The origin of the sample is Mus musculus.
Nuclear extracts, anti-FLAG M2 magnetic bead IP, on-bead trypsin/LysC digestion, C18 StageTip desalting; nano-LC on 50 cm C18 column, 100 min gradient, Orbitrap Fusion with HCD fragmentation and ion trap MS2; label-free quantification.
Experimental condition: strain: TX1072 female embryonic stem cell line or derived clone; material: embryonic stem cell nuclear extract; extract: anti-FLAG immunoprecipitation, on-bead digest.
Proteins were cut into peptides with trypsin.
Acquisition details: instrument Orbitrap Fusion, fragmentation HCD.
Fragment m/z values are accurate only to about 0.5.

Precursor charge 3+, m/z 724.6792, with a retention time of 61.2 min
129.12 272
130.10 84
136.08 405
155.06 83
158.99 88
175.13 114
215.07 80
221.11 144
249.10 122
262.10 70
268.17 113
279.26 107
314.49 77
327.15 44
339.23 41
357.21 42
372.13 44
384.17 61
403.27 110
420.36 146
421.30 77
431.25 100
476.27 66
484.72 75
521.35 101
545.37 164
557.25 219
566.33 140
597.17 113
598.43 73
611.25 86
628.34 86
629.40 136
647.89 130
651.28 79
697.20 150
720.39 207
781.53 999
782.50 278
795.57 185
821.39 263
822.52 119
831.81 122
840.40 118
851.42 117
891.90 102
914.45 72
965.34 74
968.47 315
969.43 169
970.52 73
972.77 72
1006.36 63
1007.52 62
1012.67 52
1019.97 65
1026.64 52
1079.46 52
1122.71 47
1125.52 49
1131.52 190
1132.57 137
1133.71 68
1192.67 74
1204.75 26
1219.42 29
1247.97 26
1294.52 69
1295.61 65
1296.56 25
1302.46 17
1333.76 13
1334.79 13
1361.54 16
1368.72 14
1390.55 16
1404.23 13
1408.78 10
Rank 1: FTC[Dioxidation]KVPGLYYFTYHASSR (strong)
Modifications: dioxidation on C3
Formula: C101H142N24O28S
Theoretical neutral mass: 2171.0146 Da
Error: +0.5 ppm
Intensity explained: 54%
Cleavages seen: 12 of 17
Order taken from the database: F1-T2, K4-V5, P6-L8, A15-S16
Fragment ions:
136.08	imm(Y)
175.13	y1
221.11	a2
249.10	b2
262.10	y2
279.26	y5²⁺
384.17	b3
403.27	y4-NH3
420.36	y4
484.72	y8²⁺
521.35	b9²⁺ or y13³⁺
557.25	y5
566.33	y9²⁺
597.17	y15³⁺
611.25	b5
647.89	y10²⁺
720.39	y6
781.53	y13²⁺
821.39	y7
822.52	y7 iso1
968.47	y8
969.43	y8 iso1
1131.52	y9
1132.57	y9 iso1
1294.52	y10
1295.61	y10 iso1